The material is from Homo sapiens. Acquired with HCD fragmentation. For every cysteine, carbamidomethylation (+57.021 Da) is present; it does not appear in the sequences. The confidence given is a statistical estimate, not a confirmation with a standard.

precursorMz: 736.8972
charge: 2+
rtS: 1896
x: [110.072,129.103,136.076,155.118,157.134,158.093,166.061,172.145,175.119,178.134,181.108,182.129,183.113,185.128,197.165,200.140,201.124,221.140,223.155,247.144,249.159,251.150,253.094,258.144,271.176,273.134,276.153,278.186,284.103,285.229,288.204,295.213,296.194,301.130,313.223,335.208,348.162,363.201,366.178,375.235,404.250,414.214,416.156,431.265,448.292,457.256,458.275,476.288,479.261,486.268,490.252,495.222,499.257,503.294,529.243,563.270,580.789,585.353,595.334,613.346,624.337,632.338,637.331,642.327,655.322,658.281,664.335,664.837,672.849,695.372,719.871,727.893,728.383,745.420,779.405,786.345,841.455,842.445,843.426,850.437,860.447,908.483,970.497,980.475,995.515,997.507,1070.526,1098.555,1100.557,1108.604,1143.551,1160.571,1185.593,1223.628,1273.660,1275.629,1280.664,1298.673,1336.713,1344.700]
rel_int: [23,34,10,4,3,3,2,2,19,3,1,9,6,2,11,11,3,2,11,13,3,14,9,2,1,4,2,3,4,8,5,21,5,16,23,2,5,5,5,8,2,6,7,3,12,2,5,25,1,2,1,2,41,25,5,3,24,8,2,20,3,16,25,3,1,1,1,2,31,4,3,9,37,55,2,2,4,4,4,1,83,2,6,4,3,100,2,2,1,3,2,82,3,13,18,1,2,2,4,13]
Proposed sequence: KAIYHDLEQSIR
Assignment confidence: 0.99
Could also be: n/a
Error: +1.0 ppm; Cleavages seen: 11 of 11; Source protein: Protein kinase C and casein kinase substrate in neurons protein 2 (PACSIN2, Q9UNF0); Location: 264-275; Species: Homo sapiens; Stretches of unproven order: none
Fragment matches: y1+ at 175.119, y2+ at 288.204, y3+ at 375.235, y4+ at 503.294, y5+ at 632.338, y6+ at 745.420, y7+ at 860.447, y8+ at 997.507, y8++ at 499.257, y9+ at 1160.571, y9++ at 580.789, y10+ at 1273.660, y10++ at 637.331, y11+ at 1344.700, y11++ at 672.849, b2+ at 200.140, b3+ at 313.223, b4+ at 476.288, b5+ at 613.346, b7+ at 841.455, b8+ at 970.497, b9+ at 1098.555, b10+ at 1185.593, b11+ at 1298.673, y1-NH3+ at 158.093, y2-NH3+ at 271.176, y4-NH3+ at 486.268, y7-H2O+ at 842.445, y7-NH3+ at 843.426, y8-NH3+ at 980.475, y8-H2O++ at 490.252, y9-NH3+ at 1143.551, y11-NH3++ at 664.335, b2-H2O+ at 182.129, b2-NH3+ at 183.113, b3-H2O+ at 295.213, b3-NH3+ at 296.194, b4-H2O+ at 458.275, b5-H2O+ at 595.334, b11-H2O+ at 1280.664, a2+ at 172.145, a3+ at 285.229, a4+ at 448.292, a5+ at 585.353, p-H2O++ at 727.893, int AI-CO at 157.134, int AI at 185.128, int SI at 201.124, int HD at 253.094, int YH-CO at 273.134, int YH at 301.130, int HDL at 366.178, int IYH at 414.214, int YHD at 416.156, int HDLE at 495.222, int IYHD at 529.243, Imm-H at 110.072, Imm-Y at 136.076